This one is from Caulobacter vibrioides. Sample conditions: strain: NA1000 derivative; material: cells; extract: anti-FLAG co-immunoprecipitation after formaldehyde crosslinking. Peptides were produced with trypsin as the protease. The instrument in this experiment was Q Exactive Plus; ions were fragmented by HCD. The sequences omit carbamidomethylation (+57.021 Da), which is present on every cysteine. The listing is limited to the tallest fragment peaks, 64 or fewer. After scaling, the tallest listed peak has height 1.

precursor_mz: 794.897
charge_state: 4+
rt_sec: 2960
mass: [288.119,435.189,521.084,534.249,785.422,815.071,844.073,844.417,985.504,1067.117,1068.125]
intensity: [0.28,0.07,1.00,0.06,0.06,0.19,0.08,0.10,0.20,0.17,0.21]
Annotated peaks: y19^2 = 985.504; y23^3 = 815.071; y24^3 +S = 844.073; b3 +SEA = 288.119; b4 +F = 435.189; b5 +V = 534.249
Leading candidate: SEAFVLSPDFNPAETSSGVRPLATADRGER
Confidence: weak
Measured neutral mass: 3175.559 Da